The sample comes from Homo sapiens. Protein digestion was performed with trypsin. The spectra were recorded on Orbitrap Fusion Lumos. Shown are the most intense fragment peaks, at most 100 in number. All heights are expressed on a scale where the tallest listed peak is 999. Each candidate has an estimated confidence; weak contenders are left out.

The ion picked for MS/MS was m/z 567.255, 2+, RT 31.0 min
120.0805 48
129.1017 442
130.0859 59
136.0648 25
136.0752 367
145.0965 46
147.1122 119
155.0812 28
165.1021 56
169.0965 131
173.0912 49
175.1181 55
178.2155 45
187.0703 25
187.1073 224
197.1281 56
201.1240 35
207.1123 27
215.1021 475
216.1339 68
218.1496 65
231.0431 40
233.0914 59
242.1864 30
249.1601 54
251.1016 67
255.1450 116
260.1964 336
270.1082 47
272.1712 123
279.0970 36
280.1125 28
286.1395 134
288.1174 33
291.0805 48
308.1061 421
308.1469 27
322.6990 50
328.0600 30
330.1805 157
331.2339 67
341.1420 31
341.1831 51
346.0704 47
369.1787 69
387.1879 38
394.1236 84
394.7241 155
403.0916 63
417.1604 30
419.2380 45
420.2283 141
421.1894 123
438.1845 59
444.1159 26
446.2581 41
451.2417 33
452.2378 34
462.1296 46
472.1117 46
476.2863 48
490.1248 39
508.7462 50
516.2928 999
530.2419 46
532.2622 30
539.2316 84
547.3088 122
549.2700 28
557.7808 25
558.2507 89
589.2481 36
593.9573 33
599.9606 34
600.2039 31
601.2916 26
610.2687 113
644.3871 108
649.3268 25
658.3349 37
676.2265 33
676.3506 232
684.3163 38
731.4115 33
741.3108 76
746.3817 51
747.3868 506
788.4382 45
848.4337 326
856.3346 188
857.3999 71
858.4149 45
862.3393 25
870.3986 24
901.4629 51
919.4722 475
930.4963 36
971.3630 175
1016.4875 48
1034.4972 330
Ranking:
1. C(+39.99)SDGSKPFPR [75%]
Peak annotations: 516.2928 = y4; 394.7241 = y7 2+; 272.1712 = y2; 255.1450 = y2-NH3; 644.3871 = y5; 558.2507 = precursor-H2O 2+; 403.0916 = b4; 175.1181 = y1; 322.6990 = y5 2+; 120.0805 = imm. F; 346.0704 = b3; 462.1296 = a5; 472.1117 = b5-H2O; 788.4382 = y7; 419.2380 = y3; 231.0431 = b2; 490.1248 = b5; 452.2378 = y8 2+; 600.2039 = b6-H2O; 328.0600 = b3-H2O; 862.3393 = b8